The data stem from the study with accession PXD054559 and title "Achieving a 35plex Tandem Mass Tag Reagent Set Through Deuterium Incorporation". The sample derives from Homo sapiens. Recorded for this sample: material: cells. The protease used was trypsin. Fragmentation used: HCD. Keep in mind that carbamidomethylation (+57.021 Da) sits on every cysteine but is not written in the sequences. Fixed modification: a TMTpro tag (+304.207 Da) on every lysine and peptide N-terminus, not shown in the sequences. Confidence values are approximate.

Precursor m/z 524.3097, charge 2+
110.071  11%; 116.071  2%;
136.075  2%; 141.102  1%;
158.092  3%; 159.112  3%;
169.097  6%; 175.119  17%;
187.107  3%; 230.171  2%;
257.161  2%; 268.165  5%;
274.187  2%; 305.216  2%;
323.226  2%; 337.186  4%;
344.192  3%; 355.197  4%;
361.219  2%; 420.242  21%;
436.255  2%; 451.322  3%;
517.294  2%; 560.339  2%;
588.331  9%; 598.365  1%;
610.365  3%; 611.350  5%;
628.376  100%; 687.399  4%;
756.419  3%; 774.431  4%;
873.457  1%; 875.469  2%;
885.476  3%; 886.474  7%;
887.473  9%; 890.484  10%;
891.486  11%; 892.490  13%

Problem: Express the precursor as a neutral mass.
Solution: The m/z less the proton mass (1.00728), all multiplied by 2, is 1046.605 Da.

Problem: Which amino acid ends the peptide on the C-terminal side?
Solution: Arginine, R.

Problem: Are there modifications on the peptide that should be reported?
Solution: No modification to report.

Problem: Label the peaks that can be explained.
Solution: 175.119 -> y1, 274.187 -> y2, 361.219 -> y3, 628.376 -> y6, 420.242 -> b1, 517.294 -> b2, 588.331 -> b3, 687.399 -> b4, 774.431 -> b5, 158.092 -> y1-NH3, 257.161 -> y2-NH3, 344.192 -> y3-NH3, 610.365 -> y6-H2O, 611.350 -> y6-NH3, 756.419 -> b5-H2O, 560.339 -> a3, 141.102 -> internal-PA-CO, 159.112 -> internal-VS-CO, 169.097 -> internal-PA, 187.107 -> internal-VS, 268.165 -> internal-PAV, 355.197 -> internal-PAVS, 305.216 -> whole tag

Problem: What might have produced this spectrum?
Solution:
* DPAVSVR (confidence 0.99)

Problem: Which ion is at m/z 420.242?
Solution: You are looking at b1 at m/z 420.242, which corresponds to the first residue (D), charge 1+.

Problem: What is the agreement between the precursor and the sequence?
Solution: With a calculated m/z of 524.3095, the error comes to +0.3 ppm.